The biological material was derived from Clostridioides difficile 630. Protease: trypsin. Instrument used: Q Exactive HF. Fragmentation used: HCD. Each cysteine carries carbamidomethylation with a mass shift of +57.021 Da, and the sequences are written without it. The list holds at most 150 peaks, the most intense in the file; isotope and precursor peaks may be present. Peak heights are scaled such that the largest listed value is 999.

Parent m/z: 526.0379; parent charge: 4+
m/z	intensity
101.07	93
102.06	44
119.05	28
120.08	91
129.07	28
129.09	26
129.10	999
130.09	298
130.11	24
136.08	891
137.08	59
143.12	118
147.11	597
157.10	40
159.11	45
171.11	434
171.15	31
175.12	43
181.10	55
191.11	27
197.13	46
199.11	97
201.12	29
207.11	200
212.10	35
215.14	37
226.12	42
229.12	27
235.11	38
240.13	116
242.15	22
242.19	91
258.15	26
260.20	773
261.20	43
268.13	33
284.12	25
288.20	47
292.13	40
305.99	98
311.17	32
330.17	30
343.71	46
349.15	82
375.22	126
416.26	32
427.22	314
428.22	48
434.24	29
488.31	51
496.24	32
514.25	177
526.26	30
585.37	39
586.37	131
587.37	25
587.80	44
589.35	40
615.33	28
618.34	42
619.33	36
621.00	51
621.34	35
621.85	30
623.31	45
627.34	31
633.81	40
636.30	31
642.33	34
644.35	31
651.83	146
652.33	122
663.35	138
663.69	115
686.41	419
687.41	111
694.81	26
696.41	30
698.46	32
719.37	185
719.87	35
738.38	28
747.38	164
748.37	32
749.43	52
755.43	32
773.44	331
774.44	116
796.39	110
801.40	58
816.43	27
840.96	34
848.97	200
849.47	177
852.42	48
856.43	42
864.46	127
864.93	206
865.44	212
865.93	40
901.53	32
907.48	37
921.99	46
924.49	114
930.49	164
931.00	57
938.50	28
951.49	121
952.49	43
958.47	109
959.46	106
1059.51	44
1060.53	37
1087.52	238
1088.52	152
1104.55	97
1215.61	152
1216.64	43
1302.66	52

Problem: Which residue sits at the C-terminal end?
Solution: Lysine [K].

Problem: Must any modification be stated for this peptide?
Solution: No modification to report.

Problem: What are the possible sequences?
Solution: IGAYGIREPNEKSPTIDIK
Probability correct: 99%

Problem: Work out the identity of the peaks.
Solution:
147.11  y(1)
260.20  y(2)
375.22  y(3)
488.31  y(4)
589.35  y(5)
686.41  y(6)
343.71  y(6)^2
773.44  y(7)
901.53  y(8)
848.97  y(15)^2
930.49  y(16)^2
644.35  y(17)^3
663.35  y(18)^3
171.11  b(2)
242.15  b(3)
129.10  y(1)-H2O
130.09  y(1)-NH3
242.19  y(2)-H2O
755.43  y(7)-H2O
921.99  y(16)-NH3^2
748.37  b(14)-NH3^2
143.12  a(2)
101.07  internal-GA-CO
129.07  internal-GA
181.10  internal-PT-H2O
197.13  internal-TI-H2O
199.11  internal-PT
201.12  internal-ID-CO
207.11  internal-AY-CO
212.10  internal-PN
215.14  internal-TI
229.12  internal-ID
235.11  internal-AY
240.13  internal-EK-H2O
258.15  internal-EK
292.13  internal-GAY
330.17  internal-TID
349.15  internal-GAYG
427.22  internal-PTID
102.06  E immonium
136.08  Y immonium
130.11  y(1)-H2O M+1
137.08  Y immonium M+1
261.20  y(2) M+1
428.22  internal-PTID M+1
663.69  y(18)^3 M+1
687.41  y(6) M+1
774.44  y(7) M+1
849.47  y(15)^2 M+1
931.00  y(16)^2 M+1

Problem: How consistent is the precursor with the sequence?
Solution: Calculated m/z: 526.0377; error: +0.5 ppm.

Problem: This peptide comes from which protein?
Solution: 5-formyltetrahydrofolate cyclo-ligase (CD630_34560, Q180V5), residues 96 to 114.

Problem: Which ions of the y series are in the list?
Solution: y1, y2, y3, y4, y5, y6, y7, y8, y15, y16, y17 and y18.

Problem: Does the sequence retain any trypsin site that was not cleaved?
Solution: 2 (after R7 and K12).